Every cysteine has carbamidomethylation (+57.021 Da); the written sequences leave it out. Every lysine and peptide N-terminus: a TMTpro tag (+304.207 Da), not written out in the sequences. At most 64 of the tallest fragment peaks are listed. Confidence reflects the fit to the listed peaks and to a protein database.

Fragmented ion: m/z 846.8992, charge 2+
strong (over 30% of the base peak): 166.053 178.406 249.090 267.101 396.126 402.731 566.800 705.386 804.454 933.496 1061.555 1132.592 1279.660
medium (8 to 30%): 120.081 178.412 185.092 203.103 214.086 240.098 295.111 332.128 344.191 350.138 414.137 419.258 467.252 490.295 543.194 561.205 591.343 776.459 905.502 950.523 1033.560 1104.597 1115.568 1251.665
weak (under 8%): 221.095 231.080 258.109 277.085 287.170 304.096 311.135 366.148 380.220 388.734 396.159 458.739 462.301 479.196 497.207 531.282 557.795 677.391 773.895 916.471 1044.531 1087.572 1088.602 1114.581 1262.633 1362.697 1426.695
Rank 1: NATNVEQSFMTM[+15.9949]
Confidence: 99%
Mods: oxidation on M12
Elemental formula: C64[13C]7H114N16[15N]2O25S2
Theoretical neutral mass: 1691.7819 Da
Precursor error: +1.1 ppm
Intensity explained: 53%
Cleavages seen: 9 of 11
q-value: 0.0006
Measured neutral mass: 1691.784 Da
Peptide ends: one end was not made by the enzyme
Residues the ladder does not order: S8-M10
Interpreted peaks: 120.08: imm F; 166.05: y1; 203.10: y2-CH4SO; 240.10: int(EQ-H2O); 249.09: y2-H2O; 258.11: int(EQ); 267.10: y2; 366.15: int(SFM); 419.26: b1; 462.30: a2; 490.30: b2; 591.34: b3; 677.39: a4; 705.39: b4; 776.46: a5; 804.45: b5; 905.50: a6; 916.47: b6-NH3; 933.50: b6; 1033.56: a7; 1044.53: b7-NH3; 1061.56: b7; 1426.70: b10

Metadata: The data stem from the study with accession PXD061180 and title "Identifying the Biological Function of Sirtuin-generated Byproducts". Organism(s): Homo sapiens. Recorded for this sample: strain: HCT116; material: cell lysate; extract: soluble fraction after 48-58 °C heat gradient; multiplexed treatments: water control, O-acetyl-ADP-ribose, ADP-ribose, nicotinamide, NAD, AMP (1 mM each). Proteins were digested with trypsin. Mass spectrometer: Orbitrap Fusion Lumos. Fragmentation method: HCD.